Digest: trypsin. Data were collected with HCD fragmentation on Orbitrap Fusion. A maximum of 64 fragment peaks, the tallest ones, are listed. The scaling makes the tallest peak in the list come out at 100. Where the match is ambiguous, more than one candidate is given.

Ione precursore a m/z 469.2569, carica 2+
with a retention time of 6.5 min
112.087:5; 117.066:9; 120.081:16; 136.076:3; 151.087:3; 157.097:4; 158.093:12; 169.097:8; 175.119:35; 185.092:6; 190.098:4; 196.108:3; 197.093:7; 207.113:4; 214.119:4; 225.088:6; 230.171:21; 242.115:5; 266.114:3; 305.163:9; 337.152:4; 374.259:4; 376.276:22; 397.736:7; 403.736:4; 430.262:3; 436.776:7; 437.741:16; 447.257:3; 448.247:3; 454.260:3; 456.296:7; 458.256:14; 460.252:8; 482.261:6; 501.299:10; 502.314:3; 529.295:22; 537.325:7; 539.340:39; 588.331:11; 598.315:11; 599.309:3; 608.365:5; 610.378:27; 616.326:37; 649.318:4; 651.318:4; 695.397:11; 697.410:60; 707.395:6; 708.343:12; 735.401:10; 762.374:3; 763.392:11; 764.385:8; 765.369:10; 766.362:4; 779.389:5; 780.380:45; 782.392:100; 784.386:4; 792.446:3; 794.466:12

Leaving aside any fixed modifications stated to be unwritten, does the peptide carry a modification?
Yes, modified as follows: a TMT 6/10/11-plex tag on the N-terminus.

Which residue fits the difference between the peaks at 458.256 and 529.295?
The spacing of 71.039 matches alanine (A), whose residue mass is 71.037.

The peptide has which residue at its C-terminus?
Arginine (R).

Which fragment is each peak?
immonium R-NH3 = 112.087 | immonium F = 120.081 | y1-NH3 = 158.093 | y1 = 175.119 | cleaved tag = 230.171 | y2-NH3 = 305.163 | a3 = 430.262 | b3 = 458.256 | p-H2O^2 = 460.252 | a4 = 501.299 | b4 = 529.295 | a5 = 588.331 | b5-H2O = 598.315 | b5 = 616.326 | y6 = 651.318 | a6 = 735.401 | b6 = 763.392

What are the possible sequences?
(+229.16)-GGNASFR
Confidence in the match: very likely, 95%

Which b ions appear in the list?
b3, b4, b5 and b6.

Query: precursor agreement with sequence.
Compared with the calculated m/z (469.2563), the error amounts to +1.3 ppm.